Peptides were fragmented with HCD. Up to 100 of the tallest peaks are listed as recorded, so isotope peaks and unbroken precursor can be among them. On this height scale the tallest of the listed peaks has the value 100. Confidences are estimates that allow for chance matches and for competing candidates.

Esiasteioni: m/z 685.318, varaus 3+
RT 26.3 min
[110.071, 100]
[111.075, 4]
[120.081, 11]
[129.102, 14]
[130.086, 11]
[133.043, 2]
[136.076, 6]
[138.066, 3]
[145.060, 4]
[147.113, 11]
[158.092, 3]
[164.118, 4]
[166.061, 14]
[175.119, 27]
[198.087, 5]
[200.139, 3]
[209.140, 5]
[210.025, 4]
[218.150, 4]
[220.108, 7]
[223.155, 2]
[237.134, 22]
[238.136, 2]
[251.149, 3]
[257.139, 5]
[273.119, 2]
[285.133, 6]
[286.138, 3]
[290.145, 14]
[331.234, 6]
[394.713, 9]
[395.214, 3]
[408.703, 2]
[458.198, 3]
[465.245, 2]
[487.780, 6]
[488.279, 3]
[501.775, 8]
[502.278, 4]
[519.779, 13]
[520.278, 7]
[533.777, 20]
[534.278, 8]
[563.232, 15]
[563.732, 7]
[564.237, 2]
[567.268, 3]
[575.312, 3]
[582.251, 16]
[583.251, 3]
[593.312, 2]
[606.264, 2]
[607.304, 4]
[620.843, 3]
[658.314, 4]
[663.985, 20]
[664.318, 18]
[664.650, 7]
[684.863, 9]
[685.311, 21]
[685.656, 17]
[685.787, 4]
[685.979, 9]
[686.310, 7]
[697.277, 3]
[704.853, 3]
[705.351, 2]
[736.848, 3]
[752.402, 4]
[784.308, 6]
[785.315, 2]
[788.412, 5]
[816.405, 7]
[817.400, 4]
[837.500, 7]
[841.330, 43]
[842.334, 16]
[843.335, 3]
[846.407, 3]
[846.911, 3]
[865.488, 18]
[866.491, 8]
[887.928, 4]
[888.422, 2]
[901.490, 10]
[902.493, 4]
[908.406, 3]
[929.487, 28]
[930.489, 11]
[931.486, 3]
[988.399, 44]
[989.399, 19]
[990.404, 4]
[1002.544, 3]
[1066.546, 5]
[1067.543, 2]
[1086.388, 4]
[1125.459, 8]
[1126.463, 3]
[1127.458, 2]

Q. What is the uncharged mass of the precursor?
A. Take the m/z, subtract 1.00728, multiply what remains by 3, and you get 2052.932 Da.

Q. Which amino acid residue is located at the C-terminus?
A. It is arginine (R).

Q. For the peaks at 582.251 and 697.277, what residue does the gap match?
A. Delta = 115.026; match: aspartate (D) (residue mass 115.027).

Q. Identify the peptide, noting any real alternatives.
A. GSAM[Oxidation]SRPIIHFGSDYEDR
Match confidence: 0.99

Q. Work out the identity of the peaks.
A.
Imm-H: 110.071
y8: 988.399
y7: 841.330
b9: 929.487
y1: 175.119
precursor-CH4SO+++: 663.985
b10++: 533.777
y8 isotope: 989.399
precursor-CH4SO+++ isotope: 664.318
b9-CH4SO: 865.488
y7 isotope: 842.334
y4: 582.251
y9++: 563.232
y2: 290.145
b9 isotope: 930.489
Imm-F: 120.081
a9: 901.490
b10++ isotope: 534.278
b9-CH4SO isotope: 866.491
y9: 1125.459
y9++ isotope: 563.732
precursor-CH4SO+++ 2nd isotope: 664.650
b8: 816.405
y6: 784.308
Imm-Y: 136.076
int(HF): 285.133
int(HF-CO): 257.139
b3-H2O: 198.087
b10: 1066.546
a8: 788.412
b8-CH4SO: 752.402
a9 isotope: 902.493
Imm-H isotope: 111.075
y8 2nd isotope: 990.404
b2: 145.060
b11++: 607.304
int(IH): 251.149
b14++: 736.848
y1-NH3: 158.092
y14++: 846.407
y7 2nd isotope: 843.335
b10-CH4SO: 1002.544
y9 isotope: 1126.463
b9 2nd isotope: 931.486
y5: 697.277
y14++ isotope: 846.911
y4 isotope: 583.251
int(IH-CO): 223.155
b8++: 408.703
y2-NH3: 273.119
b10 isotope: 1067.543
b6: 606.264
y9 2nd isotope: 1127.458
b9++: 465.245
y4-H2O: 564.237
y6 isotope: 785.315